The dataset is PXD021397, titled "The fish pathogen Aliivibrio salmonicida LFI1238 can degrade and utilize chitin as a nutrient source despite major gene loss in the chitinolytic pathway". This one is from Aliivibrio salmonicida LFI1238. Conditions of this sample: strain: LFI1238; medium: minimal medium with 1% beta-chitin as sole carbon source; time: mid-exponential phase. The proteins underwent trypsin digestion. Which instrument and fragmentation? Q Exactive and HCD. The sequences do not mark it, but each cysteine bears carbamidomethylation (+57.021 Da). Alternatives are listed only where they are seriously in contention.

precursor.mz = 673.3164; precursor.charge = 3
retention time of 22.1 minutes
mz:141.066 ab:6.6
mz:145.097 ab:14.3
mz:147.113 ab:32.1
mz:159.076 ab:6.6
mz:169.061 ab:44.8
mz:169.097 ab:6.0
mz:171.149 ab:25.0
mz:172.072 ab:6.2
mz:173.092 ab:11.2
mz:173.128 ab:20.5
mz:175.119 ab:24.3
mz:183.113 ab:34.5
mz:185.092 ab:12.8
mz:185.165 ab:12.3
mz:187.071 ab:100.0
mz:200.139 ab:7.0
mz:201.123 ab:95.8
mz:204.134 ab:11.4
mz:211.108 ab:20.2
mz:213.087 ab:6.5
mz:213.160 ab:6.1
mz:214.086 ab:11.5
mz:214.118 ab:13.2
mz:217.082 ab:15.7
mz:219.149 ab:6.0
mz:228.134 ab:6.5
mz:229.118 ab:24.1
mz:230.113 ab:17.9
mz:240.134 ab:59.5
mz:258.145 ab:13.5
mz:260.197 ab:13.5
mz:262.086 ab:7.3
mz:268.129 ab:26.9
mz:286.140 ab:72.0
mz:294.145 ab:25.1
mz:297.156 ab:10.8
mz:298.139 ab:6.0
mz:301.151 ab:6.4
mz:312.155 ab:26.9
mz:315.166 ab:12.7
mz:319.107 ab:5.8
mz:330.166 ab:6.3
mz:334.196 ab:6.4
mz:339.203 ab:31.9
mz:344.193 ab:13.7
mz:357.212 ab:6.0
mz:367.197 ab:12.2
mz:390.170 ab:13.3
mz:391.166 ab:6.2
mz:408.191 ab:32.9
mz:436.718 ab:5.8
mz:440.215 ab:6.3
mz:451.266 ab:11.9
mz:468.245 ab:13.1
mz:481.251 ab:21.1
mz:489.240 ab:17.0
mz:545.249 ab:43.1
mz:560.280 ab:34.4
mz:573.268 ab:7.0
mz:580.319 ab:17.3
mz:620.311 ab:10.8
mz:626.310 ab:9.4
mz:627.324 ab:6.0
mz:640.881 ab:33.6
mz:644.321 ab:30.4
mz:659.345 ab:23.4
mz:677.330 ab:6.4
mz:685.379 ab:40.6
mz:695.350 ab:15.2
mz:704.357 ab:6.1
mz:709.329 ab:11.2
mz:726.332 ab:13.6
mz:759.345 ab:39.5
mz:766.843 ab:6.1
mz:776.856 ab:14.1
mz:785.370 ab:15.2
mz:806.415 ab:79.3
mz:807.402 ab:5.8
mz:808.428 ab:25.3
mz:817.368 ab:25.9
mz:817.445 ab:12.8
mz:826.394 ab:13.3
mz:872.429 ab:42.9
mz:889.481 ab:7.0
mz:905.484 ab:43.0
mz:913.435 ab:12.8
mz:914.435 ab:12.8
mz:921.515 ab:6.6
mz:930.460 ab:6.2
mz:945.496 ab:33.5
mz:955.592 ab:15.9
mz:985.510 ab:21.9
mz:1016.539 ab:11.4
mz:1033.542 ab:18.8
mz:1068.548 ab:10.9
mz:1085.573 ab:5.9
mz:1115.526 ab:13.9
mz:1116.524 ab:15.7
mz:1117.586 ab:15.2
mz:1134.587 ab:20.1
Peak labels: [(147.113, "y(1)"), (159.076, "a(2)"), (169.061, "b(2)-H2O"), (187.071, "b(2)"), (258.145, "a(3)"), (268.129, "b(3)-H2O"), (286.140, "b(3)"), (294.145, "y(2)"), (319.107, "int(GNM[Oxidation])"), (344.193, "y(3)-CH4SO"), (357.212, "int(GVVT)"), (367.197, "b(4)-H2O"), (391.166, "y(3)-NH3"), (408.191, "y(3)"), (436.718, "y(7)++"), (468.245, "b(5)-H2O"), (481.251, "y(4)-CH4SO"), (489.240, "int(M[Oxidation]ILD)"), (545.249, "y(4)"), (580.319, "y(5)-CH4SO"), (644.321, "y(5)"), (677.330, "y(12)-CH4SO++"), (695.350, "y(6)-CH4SO"), (709.329, "y(12)++"), (759.345, "y(6)"), (766.843, "y(13)++"), (785.370, "y(14)-CH4SO++"), (808.428, "y(7)-CH4SO"), (817.368, "y(14)++"), (872.429, "y(7)"), (921.515, "y(8)-CH4SO"), (985.510, "y(8)"), (1068.548, "y(9)-CH4SO"), (1115.526, "y(9)-NH3"), (1116.524, "y(9)-NH3 M+1")]
Shortlist:
* EGVVTDNGNM[Oxidation]ILDVHNM[Oxidation]K - confident
PTMs: oxidation on M10 and oxidation on M17
Formula: C82H136N24O31S2
Calculated mass: 2016.9245 Da
Share of listed intensity explained: 41%
Backbone bonds with an ion: 13 of 17
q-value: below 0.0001
Taxon: Aliivibrio salmonicida
Precursor neutral mass: 2016.927 Da